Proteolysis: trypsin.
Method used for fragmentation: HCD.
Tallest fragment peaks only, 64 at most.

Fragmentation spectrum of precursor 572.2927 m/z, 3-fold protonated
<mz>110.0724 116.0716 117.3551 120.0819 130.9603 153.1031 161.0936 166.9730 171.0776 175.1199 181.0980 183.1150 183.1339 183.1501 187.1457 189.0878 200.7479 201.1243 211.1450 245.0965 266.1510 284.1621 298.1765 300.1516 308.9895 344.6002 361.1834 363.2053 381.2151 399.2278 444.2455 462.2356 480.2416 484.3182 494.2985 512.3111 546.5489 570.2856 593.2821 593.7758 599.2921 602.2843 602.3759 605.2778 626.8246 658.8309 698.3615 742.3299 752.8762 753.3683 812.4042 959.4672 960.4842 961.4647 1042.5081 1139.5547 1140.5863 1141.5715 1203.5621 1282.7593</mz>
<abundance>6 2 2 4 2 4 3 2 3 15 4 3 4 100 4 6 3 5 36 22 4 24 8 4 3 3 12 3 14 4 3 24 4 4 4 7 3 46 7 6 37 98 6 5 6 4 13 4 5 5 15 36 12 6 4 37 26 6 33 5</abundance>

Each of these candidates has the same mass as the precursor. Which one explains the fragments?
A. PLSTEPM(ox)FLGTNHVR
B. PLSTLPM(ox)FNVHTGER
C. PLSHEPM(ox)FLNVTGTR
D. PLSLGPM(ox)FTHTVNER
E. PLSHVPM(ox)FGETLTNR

Answer: B (PLSTLPM(ox)FNVHTGER). How many b and y ions does each candidate match? 6 for A, 18 for B, 4 for C, 5 for D and 4 for E.

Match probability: 99%
Annotation: y1 +R 175.1199, y3 +GE 361.1834, y3++ 181.0980, y4 +T 462.2356, y5 +H 599.2921, y5++ 300.1516, y6 +V 698.3615, y7 +N 812.4042, y8 +F 959.4672, y8++ 480.2416, y10 +PM(ox) 1203.5621, y10++ 602.2843, y11++ +L 658.8309, y13++ +ST 752.8762, b2 +PL 211.1450, b3 +S 298.1765, b4 +T 399.2278, b5 +L 512.3111, y9-CH4SO 1042.5081, y10-CH4SO++ 570.2856, y10-H2O++ 593.2821, y10-NH3++ 593.7758, y11-CH4SO++ 626.8246, b4-H2O 381.2151, b5-H2O 494.2985, a2 183.1501, a5 484.3182, internal-ST-CO 161.0936, internal-ST-H2O 171.0776, internal-LS-H2O 183.1150, internal-ST 189.0878, internal-LS 201.1243, internal-PM(ox) 245.0965, internal-PM(ox)FNV 605.2778, imm H 110.0724, imm F 120.0819